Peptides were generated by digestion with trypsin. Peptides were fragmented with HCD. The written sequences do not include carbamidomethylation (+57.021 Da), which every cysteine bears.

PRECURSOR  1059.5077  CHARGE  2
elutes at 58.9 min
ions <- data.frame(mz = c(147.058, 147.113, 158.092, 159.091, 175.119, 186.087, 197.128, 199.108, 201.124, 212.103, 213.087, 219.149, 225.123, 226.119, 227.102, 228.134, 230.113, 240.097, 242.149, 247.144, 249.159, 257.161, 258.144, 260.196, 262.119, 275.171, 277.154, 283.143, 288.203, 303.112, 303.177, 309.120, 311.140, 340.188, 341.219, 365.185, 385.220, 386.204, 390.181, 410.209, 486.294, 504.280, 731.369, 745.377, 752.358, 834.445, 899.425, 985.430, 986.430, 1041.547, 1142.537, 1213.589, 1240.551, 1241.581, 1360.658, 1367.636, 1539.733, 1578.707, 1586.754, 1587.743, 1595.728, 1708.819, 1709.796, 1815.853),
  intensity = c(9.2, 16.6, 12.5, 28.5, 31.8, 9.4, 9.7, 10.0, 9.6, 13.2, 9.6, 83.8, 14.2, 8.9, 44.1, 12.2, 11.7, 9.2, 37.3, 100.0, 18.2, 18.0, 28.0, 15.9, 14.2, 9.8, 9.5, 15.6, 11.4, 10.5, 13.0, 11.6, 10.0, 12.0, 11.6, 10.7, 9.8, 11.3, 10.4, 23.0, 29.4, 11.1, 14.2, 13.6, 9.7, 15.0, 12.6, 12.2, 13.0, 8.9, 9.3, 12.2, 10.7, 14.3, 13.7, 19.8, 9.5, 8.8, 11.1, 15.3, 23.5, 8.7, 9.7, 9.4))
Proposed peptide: VFYLGGNPEIEFPETQQK plus a sodium ion in place of a proton (+21.982 Da), site not determined
Assignment confidence: low, 40%
Annotated peaks: 147.113 y1 | 275.171 y2 | 504.280 y4 | 1367.636 y11 | 1595.728 y14 | 1708.819 y15 | 247.144 b2 | 410.209 b3 | 1241.581 b11 | 257.161 y2-H2O | 258.144 y2-NH3 | 385.220 y3-H2O | 386.204 y3-NH3 | 1578.707 y14-NH3 | 219.149 a2 | 1213.589 a11 | 228.134 LGG internal